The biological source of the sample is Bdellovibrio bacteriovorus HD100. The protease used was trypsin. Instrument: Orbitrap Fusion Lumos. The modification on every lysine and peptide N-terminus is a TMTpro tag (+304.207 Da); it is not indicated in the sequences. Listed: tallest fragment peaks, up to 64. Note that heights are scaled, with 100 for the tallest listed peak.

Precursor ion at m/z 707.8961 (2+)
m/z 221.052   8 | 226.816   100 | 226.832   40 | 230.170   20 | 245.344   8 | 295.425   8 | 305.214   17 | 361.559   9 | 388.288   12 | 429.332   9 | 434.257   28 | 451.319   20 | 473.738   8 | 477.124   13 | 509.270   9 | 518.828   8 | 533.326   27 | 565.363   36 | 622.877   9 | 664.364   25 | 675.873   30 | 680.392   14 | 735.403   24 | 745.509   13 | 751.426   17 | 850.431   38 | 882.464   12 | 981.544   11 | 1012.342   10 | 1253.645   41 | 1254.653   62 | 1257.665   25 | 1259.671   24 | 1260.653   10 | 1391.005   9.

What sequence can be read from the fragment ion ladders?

Precursor at m/z 707.8961 and 2+, hence neutral mass 1413.778 Da.

y series read C-terminus first; origin at water plus a proton (19.018):
y1 451.319: +432.301 = K(+304.21)
y2 565.363: +114.044 = N
y3 680.392: +115.029 = D
y4 751.426: +71.034 = A
y5 882.464: +131.038 = M
y6 981.544: +99.080 = V
From the final y ion to the full peptide (MH+): 433.24 = E with the terminal +304.21

The b ladder begins at 1.007 (a proton) and is read from the N-terminus:
b1 434.257: +433.250 = E with the terminal +304.21
b2 533.326: +99.069 = V
b3 664.364: +131.038 = M
b4 735.403: +71.039 = A
b5 850.431: +115.028 = D
MH+ - H2O - last b ion: 546.34 = a gap that may be K(+304.21) + N (this step gives no order)

The matched sequence, EVMADNK, has a theoretical mass of 1413.778 Da.

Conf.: high, 99%
Peak identities: 451.319: y1; 565.363: y2; 680.392: y3; 751.426: y4; 882.464: y5; 981.544: y6; 434.257: b1; 533.326: b2; 664.364: b3; 735.403: b4; 850.431: b5; 305.214: tag ion